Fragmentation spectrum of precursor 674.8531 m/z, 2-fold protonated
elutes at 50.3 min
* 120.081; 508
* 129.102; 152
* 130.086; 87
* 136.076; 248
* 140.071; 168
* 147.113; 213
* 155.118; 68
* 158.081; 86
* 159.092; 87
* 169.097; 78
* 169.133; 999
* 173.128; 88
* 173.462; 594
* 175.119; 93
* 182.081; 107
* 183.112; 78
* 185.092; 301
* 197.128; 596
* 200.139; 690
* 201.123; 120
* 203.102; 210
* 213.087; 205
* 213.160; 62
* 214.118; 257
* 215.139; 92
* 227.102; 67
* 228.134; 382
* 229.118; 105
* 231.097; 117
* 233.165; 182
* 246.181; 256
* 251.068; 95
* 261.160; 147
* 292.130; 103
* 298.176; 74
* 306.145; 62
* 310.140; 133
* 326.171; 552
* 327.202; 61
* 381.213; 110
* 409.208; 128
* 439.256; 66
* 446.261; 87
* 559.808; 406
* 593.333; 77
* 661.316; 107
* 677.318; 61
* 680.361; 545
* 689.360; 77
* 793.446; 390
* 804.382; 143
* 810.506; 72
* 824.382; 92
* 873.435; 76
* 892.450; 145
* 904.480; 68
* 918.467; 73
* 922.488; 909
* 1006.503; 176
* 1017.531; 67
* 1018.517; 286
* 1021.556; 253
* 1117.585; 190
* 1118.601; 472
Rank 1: ETPVEISFAEVK [very strong, 99%]
Modifications: none
Precursor error: -0.4 ppm
Cleavages seen: 9 of 11
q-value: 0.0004
Observed mass: 1347.692 Da
Stretches of unproven order: E1-T2, A9-E10
What each peak is: 120.081 immonium F; 129.102 y1-H2O; 130.086 y1-NH3; 147.113 y1; 203.102 a2; 213.087 b2-H2O; 231.097 b2; 246.181 y2; 298.176 int TPV; 306.145 int SFA; 310.140 b3-H2O; 326.171 int PVE; 409.208 b4-H2O; 439.256 int PVEI; 446.261 y4; 559.808 y10^2+; 593.333 y5; 680.361 y6; 793.446 y7; 904.480 y8-H2O; 922.488 y8; 1021.556 y9; 1118.601 y10

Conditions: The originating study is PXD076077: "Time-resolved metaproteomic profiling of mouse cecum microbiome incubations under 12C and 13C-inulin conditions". Proteins were proteolysed with trypsin. These are HCD spectra acquired on Orbitrap Fusion.